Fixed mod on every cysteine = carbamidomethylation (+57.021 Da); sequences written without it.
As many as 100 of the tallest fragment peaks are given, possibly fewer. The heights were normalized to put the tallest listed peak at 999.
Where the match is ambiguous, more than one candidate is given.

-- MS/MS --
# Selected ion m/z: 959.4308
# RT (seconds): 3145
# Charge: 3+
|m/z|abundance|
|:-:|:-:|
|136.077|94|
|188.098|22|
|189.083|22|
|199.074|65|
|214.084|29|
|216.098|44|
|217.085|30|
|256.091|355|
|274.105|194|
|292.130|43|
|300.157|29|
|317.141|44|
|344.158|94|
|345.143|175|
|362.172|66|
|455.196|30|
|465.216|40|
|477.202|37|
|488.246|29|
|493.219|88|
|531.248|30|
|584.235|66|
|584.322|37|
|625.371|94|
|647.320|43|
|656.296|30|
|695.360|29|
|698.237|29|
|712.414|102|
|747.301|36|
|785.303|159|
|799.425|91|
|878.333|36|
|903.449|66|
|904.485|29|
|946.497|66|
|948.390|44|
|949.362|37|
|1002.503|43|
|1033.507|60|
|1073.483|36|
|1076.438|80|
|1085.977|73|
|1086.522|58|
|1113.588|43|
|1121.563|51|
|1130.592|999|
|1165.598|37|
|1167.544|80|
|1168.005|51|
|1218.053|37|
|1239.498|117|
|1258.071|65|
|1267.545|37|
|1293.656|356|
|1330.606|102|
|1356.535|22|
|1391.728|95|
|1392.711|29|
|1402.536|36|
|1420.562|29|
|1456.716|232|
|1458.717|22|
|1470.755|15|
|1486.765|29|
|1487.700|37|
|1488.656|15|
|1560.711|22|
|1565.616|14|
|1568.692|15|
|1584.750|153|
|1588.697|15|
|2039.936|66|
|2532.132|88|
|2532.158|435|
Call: DTGAPTYMYEYQYYPSFSSPQRPK (confidence 0.99)
Molecular formula: C132H182N30O41S
Monoisotopic mass: 2875.2799 Da
Mass error: -3.3 ppm
Explained intensity: 66%
Cleavages seen: 13 of 23
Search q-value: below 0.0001
Precursor neutral mass: 2875.271 Da
Fragment ions: {"immonium Y": 136.077, "a2": 189.083, "b2-H2O": 199.074, "b2": 217.085, "b3-H2O": 256.091, "b3": 274.105, "int(YQ)": 292.130, "int(PTY-H2O)": 344.158, "b4": 345.143, "int(PTY)": 362.172, "int(YEYQ)": 584.235, "y5": 625.371, "y6": 712.414, "y8": 946.497, "y10-NH3": 1113.588, "y10": 1130.592, "y18(2+)": 1167.544, "y19(2+)": 1218.053, "y20-NH3(2+)": 1258.071, "y11": 1293.656, "y22(2+)": 1330.606, "b12-H2O": 1402.536, "b12": 1420.562, "y12": 1456.716, "b13-H2O": 1565.616, "y13": 1584.750, "y16": 2039.936, "y20": 2532.158}

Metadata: The digesting enzyme was trypsin.